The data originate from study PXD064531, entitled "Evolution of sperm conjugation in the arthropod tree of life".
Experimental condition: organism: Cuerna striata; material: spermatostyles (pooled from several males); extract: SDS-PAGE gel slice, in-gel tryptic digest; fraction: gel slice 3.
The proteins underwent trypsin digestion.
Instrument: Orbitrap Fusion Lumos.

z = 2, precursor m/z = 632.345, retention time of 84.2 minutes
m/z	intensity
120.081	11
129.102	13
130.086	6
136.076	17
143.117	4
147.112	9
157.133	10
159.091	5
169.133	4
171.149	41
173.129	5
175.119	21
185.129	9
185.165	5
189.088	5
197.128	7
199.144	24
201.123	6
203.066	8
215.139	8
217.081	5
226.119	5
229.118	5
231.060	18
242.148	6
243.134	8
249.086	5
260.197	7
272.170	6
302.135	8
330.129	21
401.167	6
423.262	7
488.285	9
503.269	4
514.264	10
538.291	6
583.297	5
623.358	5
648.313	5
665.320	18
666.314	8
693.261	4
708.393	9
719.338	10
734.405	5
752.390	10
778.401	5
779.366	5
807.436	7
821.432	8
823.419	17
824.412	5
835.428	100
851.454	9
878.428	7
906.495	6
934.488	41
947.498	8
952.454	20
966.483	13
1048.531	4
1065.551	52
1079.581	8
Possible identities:
#1 VVIEDGLDYLK, very strong
Calculated monoisotopic mass: 1262.6758 Da
Measured neutral mass: 1262.675 Da
Ion assignments:
129.102  y1-H2O
130.086  y1-NH3
136.076  Y immonium
147.112  y1
171.149  a2
199.144  b2
260.197  y2
401.167  int. DGLD
423.262  y3
538.291  y4
708.393  y6
823.419  y7
952.454  y8
1048.531  y9-NH3
1065.551  y9